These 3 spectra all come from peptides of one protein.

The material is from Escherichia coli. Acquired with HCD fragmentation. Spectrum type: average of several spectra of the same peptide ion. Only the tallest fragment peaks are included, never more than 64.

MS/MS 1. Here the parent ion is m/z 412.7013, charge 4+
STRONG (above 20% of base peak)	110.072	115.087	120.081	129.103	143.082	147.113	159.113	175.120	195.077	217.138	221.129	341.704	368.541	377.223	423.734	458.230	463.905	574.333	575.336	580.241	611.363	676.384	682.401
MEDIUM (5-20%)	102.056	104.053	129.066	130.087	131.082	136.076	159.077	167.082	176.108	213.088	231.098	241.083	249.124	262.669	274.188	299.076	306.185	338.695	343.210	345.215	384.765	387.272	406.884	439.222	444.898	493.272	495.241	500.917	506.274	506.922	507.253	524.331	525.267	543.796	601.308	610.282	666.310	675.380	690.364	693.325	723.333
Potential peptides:
- EEGNDTRPSRYPAR (high, 99%)
Identified fragments: a1 at 102.056; Y immonium at 136.076; y1 at 175.120; a2 at 231.098; b2-H2O at 241.083; y3 at 343.210; y9+++ at 368.541; y10+++ at 406.884; y7++ at 423.734; y11+++ at 444.898; y12+++ at 463.905; y8-NH3++ at 493.272; y4 at 506.274; y13+++ at 506.922; y13+++ isotope at 507.253; y9-NH3++ at 543.796; y10-NH3++ at 601.308

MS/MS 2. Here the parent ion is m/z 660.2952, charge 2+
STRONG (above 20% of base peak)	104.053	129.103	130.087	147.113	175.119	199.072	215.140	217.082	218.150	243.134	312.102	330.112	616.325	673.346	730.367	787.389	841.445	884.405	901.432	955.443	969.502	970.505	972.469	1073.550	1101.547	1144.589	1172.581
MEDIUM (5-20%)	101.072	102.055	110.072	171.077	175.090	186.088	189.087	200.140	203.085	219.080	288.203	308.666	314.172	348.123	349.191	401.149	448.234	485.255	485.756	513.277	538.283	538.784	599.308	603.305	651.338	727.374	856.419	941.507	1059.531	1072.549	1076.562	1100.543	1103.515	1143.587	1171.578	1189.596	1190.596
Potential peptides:
- ESMANGGGPAC[Carbamidomethyl]LR (high, 99%)
Identified fragments: a1 at 102.055; M immonium at 104.053; internal-MA-CO at 175.090; y1 at 175.119; internal-AN at 186.088; a2 at 189.087; b2-H2O at 199.072; internal-MA at 203.085; b2 at 217.082; internal-SM at 219.080; y2 at 288.203; b3-H2O at 330.112; b3 at 348.123; b4-H2O at 401.149; y3 at 448.234; y5 at 616.325; y6 at 673.346; y7 at 730.367; y8 at 787.389; y9-NH3 at 884.405; y9 at 901.432; y10-NH3 at 955.443; y10 at 972.469; y11 at 1103.515

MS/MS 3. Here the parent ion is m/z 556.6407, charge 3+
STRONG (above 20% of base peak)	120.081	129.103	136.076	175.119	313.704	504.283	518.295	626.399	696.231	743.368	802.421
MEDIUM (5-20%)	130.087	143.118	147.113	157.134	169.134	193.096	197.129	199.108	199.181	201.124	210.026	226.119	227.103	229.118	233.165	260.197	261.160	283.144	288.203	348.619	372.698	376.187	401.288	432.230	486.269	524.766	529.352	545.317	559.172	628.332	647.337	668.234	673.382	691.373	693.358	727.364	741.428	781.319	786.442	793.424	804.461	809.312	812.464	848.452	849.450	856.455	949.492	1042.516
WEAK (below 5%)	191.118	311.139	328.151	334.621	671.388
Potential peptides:
- DRLTAADLADPQLLR (high, 99%)
Identified fragments: y1 at 175.119; y2 at 288.203; y5++ at 313.704; y3 at 401.288; b4 at 486.269; y14+++ at 518.295; y4 at 529.352; y5 at 626.399; y6 at 741.428; b7 at 743.368; y7 at 812.464; b8 at 856.455; b10 at 1042.516

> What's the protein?
N-succinylarginine dihydrolase (astB, P76216).

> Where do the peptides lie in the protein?
EEGNDTRPSRYPAR (199-212), ESMANGGGPACLR (355-367), DRLTAADLADPQLLR (404-418).

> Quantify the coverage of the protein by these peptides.
42 of 447 residues, which is 9%.